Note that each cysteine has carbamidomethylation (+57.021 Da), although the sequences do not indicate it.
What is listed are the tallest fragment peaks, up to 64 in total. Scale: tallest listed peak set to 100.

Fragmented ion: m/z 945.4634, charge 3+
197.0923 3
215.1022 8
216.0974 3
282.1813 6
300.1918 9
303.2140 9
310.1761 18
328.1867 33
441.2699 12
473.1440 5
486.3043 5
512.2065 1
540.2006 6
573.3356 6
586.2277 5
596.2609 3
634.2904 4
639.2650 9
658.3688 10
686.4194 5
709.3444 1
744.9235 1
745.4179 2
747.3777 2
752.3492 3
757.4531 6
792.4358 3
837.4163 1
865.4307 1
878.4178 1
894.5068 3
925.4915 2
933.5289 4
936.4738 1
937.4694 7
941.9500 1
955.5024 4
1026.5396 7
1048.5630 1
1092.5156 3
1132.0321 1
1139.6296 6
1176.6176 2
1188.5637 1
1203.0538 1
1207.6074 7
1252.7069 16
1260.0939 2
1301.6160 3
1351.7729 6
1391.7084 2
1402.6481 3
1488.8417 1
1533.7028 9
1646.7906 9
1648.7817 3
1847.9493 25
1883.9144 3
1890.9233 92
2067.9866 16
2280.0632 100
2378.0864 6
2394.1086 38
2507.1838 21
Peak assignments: {"197.09": "b_2-H2O", "215.10": "b_2", "300.19": "a_3", "310.18": "b_3-H2O", "328.19": "b_3", "441.27": "b_4", "486.30": "y_4", "573.34": "y_5", "634.29": "int. PDGQHV", "686.42": "y_6", "757.45": "y_7", "894.51": "y_8", "941.95": "y_16++", "1132.03": "y_20-NH3++", "1188.56": "y_21-H2O++", "1301.62": "y_11", "1402.65": "y_12", "1533.70": "y_13", "1646.79": "y_14", "2067.99": "y_18", "2280.06": "y_20", "2394.11": "y_21", "2507.18": "y_22"}
Top hit: [Acetyl]-ATILNPDGQHVLMTCSCHALSPLTR
Conf.: 99%
Mods: acetylation on the N-terminus
Calculated mass: 2833.3673 Da
Error: +0.4 ppm
Explained intensity: 54%
Protein: Dynactin subunit 4 (NEMVEDRAFT_v1g128647, A7SR94)
Residues: 2-26
Organism: Nematostella vectensis
Residues whose order the peaks leave open: A1-T2, P6-D7, G8-Q9, H10-V11, C15-C17, P22-R25

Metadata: The sample analysed here came from Nematostella vectensis. For digestion, trypsin was used. The instrument was Q Exactive. Fragments with a clear isotope pattern were recalculated as singly charged ions.